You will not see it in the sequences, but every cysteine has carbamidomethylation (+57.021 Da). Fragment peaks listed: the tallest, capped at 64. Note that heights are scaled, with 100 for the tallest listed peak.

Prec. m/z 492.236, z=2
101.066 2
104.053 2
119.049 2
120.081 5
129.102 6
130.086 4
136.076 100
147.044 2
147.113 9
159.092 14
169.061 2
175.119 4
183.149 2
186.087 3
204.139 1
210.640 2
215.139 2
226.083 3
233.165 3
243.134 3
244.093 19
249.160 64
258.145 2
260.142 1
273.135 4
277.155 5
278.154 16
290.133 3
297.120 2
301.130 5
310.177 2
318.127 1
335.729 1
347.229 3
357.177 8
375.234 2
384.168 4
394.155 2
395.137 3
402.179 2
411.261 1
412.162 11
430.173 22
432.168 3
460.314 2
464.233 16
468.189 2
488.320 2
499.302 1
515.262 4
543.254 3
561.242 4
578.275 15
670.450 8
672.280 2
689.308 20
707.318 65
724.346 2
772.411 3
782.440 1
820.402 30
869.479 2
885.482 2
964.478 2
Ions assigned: 136.076 is imm. Y, 707.318 is y5, 249.160 is a2, 820.402 is y6, 430.173 is internal-ENW, 689.308 is y5-18, 244.093 is internal-EN, 464.233 is y3, 278.154 is y2, 578.275 is y4, 159.092 is imm. W, 412.162 is internal-ENW-18, 147.113 is y1, 357.177 is internal-IEN, 129.102 is y1-18, 301.130 is internal-NW, 277.155 is b2, 273.135 is internal-NW-28, 130.086 is y1-17, 226.083 is internal-EN-18, 543.254 is internal-IENW, 432.168 is internal-NWM, 290.133 is internal-WM-28, 243.134 is internal-IE, 104.053 is imm. M, 215.139 is internal-IE-28, 318.127 is internal-WM, 260.142 is y2-18
ID: YIENWMK
Confidence in the match: confident
Alternative assignments: none close
Calculated monoisotopic mass: 982.4582 Da
Intensity explained: 84%
Backbone bonds with an ion: 6 of 6
Precursor neutral mass: 982.457 Da
Order not shown by the fragments: none

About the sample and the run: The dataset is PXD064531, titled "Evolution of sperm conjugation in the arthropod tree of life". Sample conditions: organism: Cuerna striata; material: spermatostyles (pooled from several males); extract: SDS-PAGE gel slice, in-gel tryptic digest; fraction: gel slice 3. Digested with trypsin. Run on Orbitrap Fusion Lumos.